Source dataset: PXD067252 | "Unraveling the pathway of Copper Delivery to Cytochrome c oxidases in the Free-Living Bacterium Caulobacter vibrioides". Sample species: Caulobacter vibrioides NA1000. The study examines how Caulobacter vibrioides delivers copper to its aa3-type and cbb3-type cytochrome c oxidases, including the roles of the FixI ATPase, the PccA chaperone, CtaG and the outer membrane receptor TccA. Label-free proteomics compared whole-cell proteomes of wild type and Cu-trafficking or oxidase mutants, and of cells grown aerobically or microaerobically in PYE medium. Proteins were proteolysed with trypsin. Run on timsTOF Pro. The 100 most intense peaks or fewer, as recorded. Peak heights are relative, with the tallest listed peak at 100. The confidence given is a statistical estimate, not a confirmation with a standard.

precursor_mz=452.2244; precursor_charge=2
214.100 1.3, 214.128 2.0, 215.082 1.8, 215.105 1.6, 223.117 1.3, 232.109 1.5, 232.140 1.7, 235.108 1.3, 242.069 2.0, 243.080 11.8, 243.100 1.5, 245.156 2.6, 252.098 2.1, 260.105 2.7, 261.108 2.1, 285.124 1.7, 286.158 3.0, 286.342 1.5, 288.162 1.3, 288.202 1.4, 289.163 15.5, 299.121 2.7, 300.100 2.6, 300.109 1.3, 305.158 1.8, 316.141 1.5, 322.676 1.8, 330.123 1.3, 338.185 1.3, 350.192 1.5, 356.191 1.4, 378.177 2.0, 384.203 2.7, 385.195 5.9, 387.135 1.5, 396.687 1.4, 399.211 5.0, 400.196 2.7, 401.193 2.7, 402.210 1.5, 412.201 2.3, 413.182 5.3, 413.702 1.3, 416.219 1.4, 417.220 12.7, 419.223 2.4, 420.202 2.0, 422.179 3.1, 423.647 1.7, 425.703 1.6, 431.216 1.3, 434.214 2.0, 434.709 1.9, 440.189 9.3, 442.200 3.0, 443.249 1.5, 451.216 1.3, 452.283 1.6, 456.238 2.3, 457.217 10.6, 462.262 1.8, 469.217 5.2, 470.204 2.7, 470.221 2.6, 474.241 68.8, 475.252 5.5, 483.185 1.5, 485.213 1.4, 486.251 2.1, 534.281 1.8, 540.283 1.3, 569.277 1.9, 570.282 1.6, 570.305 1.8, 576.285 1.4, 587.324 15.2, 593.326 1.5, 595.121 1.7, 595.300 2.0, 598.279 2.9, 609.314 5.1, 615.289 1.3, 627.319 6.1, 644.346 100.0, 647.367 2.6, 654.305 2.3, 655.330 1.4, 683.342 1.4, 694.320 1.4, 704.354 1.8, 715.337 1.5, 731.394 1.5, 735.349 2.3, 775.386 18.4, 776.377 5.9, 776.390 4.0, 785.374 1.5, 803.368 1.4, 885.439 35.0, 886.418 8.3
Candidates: {"QMGLGQGGR": "near certain, 99%"}
Mods: none | Monoisotopic mass: 902.4392 Da | Explained intensity: 61% | Bonds covered: 7 of 8 | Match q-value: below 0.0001 | Protein: ROS/MUCR transcriptional regulator MucR2 (mucR2, A0A0H3C684) | Protein positions: 124-132 | Organism: Caulobacter vibrioides | Order not shown by the fragments: G8-R9
Annotated peaks:
m/z 214.128: y2-H2O
m/z 232.109: a2
m/z 232.140: y2
m/z 243.080: b2-NH3
m/z 260.105: b2
m/z 289.163: y3
m/z 300.100: b3-NH3
m/z 322.676: y7++
m/z 356.191: internal GLGQ
m/z 399.211: y4-H2O
m/z 400.196: y4-NH3
m/z 412.201: b4-H2O
m/z 413.182: b4-NH3
m/z 417.220: y4
m/z 457.217: y5-NH3
m/z 469.217: b5-H2O
m/z 470.204: b5-NH3
m/z 470.221: b5-H2O 13C
m/z 474.241: y5
m/z 587.324: y6
m/z 615.289: b6
m/z 627.319: y7-NH3
m/z 644.346: y7
m/z 654.305: b7-H2O
m/z 775.386: y8
m/z 776.390: y8 13C